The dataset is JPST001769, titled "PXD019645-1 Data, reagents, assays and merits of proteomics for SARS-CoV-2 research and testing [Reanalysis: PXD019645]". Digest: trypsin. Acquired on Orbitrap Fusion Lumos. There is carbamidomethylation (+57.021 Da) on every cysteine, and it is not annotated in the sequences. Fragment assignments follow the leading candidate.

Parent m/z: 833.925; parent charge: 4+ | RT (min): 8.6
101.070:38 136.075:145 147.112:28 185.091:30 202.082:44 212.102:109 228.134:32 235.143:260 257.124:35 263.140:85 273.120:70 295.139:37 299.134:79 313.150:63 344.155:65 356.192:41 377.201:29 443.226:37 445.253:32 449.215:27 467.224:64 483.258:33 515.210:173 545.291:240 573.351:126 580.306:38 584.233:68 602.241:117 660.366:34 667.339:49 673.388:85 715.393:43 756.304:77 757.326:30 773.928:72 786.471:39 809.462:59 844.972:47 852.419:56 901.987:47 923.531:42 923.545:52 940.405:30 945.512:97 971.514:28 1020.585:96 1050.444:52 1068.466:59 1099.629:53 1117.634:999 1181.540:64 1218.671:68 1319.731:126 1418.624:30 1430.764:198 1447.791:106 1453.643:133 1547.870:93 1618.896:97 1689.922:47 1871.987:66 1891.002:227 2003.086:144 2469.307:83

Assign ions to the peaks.
y1 +K = 147.112, y3 +TE = 377.201, y5 +PA = 545.291, y6 +K = 673.388, y7 +L = 786.471, y8 +H = 923.531, y9 +P = 1020.585, y10 +P = 1117.634, y11 +T = 1218.671, y12 +T = 1319.731, y12++ = 660.366, y13 +Q = 1447.791, y14++ +V = 773.928, y15++ +A = 809.462, y16++ +A = 844.972, y17++ +N = 901.987, y18++ +S = 945.512, y19 +I = 2003.086, y24 = 2469.307, b2 +YV = 263.140, y10-H2O = 1099.629, y13-NH3 = 1430.764, y13-H2O++ = 715.393, y18-H2O = 1871.987, a2 = 235.143, int(SP) = 185.091, int(NS) = 202.082, int(PN) = 212.102, int(VQ) = 228.134, int(NAA) = 257.124, int(SNA) = 273.120, int(PSQ-H2O) = 295.139, int(PNS) = 299.134, int(PSQ) = 313.150, int(SNAA) = 344.155, int(NAAV) = 356.192, int(QISN) = 443.226, int(PPHL) = 445.253, int(PGPSQ) = 467.224, int(PNSTD) = 515.210, int(PPHLK) = 573.351, int(PGPSQI) = 580.306, int(PNSTDS) = 602.241, Q immonium = 101.070, Y immonium = 136.075

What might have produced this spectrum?
YVPNSTDSPGPSQISNAAVQTTPPHLKPATEK
Posterior probability: 0.99